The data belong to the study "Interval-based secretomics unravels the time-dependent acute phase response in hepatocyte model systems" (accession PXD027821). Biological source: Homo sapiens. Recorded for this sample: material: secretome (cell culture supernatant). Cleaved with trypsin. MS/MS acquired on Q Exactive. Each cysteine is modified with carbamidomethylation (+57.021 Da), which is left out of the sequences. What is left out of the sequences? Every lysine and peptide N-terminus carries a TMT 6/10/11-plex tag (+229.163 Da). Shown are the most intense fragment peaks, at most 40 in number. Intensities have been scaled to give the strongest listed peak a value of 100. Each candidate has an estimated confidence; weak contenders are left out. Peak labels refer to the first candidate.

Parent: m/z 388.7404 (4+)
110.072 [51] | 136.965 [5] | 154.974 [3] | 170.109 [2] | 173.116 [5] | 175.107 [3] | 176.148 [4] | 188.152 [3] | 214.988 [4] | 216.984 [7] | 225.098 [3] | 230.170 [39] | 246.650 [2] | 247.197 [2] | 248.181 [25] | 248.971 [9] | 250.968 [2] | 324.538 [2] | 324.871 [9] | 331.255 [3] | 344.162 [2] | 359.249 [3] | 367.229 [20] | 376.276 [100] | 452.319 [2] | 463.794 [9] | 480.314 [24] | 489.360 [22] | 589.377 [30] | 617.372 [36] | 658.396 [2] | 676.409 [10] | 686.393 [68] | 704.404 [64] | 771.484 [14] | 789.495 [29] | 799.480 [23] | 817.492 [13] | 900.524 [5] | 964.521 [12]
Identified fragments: 110.072 [imm H], 225.098 [int(HS)], 230.170 [cleaved tag], 359.249 [y1-NH3], 367.229 [b1], 376.276 [y1], 452.319 [a2], 480.314 [b2], 489.360 [y2], 589.377 [a3], 617.372 [b3], 676.409 [a4], 686.393 [b4-H2O], 704.404 [b4], 789.495 [a5], 799.480 [b5-H2O], 817.492 [b5], 900.524 [b6-CH4SO], 964.521 [b6]
Likeliest peptide: HLHSIM[+15.9949]VLK
Match confidence: secure, 99%
Mods: oxidation on M6
Mass error: -3.1 ppm
Matched intensity: 82%
Bond coverage: 8 of 8
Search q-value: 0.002
From protein: Importin-5 (IPO5, O00410)
Observed mass: 1550.932 Da
Residues whose order the peaks leave open: none